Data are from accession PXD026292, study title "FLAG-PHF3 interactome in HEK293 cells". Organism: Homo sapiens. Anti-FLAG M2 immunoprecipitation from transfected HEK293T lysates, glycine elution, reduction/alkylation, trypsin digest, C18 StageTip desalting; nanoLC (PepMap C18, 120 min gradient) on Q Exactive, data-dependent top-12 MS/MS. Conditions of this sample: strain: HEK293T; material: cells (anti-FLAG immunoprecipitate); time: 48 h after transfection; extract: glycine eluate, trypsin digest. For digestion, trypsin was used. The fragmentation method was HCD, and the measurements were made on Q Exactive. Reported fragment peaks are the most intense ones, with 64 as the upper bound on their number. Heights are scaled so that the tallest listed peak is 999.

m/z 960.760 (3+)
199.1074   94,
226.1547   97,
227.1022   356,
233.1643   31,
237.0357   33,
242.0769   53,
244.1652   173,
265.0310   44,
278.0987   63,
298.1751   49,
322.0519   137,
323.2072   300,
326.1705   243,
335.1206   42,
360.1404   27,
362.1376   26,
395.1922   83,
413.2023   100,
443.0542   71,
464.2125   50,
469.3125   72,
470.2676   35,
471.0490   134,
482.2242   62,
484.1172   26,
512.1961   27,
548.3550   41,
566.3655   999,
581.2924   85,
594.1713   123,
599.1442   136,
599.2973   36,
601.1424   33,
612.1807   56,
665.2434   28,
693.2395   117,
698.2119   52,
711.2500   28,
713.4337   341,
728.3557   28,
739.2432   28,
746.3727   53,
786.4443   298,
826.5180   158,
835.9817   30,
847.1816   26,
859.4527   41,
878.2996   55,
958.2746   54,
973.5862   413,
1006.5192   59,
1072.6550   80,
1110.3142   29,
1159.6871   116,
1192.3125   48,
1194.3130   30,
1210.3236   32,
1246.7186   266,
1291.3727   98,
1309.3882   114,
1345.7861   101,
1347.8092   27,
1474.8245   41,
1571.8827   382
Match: DC[+45.9877]GC[+45.9877]KPC[+47.9847]IC[+45.9877]TVPEVSSVFIFPPKPK
Confidence: fairly high
Molecular formula: C124H198N28O36S7
Backbone bonds with an ion: 17 of 24
Precursor neutral mass: 2879.258 Da
Peak annotations:
  199.1074 internal PE-CO
  226.1547 y2-H2O
  227.1022 internal PE
  237.0357 a2
  244.1652 y2
  265.0310 b2
  278.0987 internal C[+45.9877]K
  298.1751 internal TVP
  322.0519 b3
  323.2072 internal PPK
  326.1705 internal VPE
  335.1206 internal GC[+45.9877]K
  362.1376 internal PC[+47.9847]I
  413.2023 internal PEVS
  443.0542 a4
  469.3125 y4
  471.0490 b4
  484.1172 internal C[+45.9877]GC[+45.9877]K
  566.3655 y5
  599.1442 b5
  612.1807 internal PC[+47.9847]IC[+45.9877]T
  711.2500 internal PC[+47.9847]IC[+45.9877]TV
  713.4337 y6
  786.4443 y14++
  826.5180 y7
  835.9817 y15++
  973.5862 y8
  1072.6550 y9
  1159.6871 y10
  1192.3125 b10-H2O
  1210.3236 b10
  1246.7186 y11
  1291.3727 b11-H2O
  1309.3882 b11
  1345.7861 y12
  1474.8245 y13
  1571.8827 y14